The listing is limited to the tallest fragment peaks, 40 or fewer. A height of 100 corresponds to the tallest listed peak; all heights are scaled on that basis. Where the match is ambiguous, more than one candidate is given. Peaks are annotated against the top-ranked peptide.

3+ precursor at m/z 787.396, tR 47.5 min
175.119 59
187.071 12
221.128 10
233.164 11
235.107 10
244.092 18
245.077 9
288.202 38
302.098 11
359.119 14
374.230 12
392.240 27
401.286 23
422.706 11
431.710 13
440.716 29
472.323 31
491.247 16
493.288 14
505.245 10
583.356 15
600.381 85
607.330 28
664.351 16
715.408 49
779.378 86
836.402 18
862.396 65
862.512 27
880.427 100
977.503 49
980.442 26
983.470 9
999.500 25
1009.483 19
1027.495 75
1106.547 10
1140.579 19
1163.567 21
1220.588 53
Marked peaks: 175.12 (y1+), 288.20 (y2+), 401.29 (y3+), 472.32 (y4+), 600.38 (y5+), 715.41 (y6+), 977.50 (y8+), 1106.55 (y9+), 1163.57 (y10+), 1220.59 (y11+), 392.24 (b1+), 493.29 (b2+), 607.33 (b3+), 664.35 (b4+), 779.38 (b5+), 880.43 (b6+), 1027.50 (b7+), 1140.58 (b8+), 583.36 (y5-NH3+), 1009.48 (b7-H2O+), 999.50 (a7+), 187.07 (int. GE), 244.09 (int. DQ), 245.08 (int. ED), 302.10 (int. GED), 359.12 (int. GGED)
Candidate sequences:
1. [iTRAQ8plex]-STNGDTFLGGEDFDQALLR | 0.99
Modified residues: an iTRAQ 8-plex tag on the N-terminus | Molecular formula: C95[13C]7H158N27[15N]O36 | Calculated monoisotopic mass: 2359.1599 Da | Share of listed intensity explained: 77% | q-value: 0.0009 | Observed mass: 2359.166 Da | Order not fixed by the main ion series: D12-F13

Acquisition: The sample is from Rattus rattus. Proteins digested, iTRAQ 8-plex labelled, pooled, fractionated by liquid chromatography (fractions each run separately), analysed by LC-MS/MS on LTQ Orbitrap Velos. Conditions of this sample: material: INS-1E insulinoma cells; strain: INS-1E. Proteolysis: trypsin. Which instrument and fragmentation? LTQ Orbitrap Velos and HCD.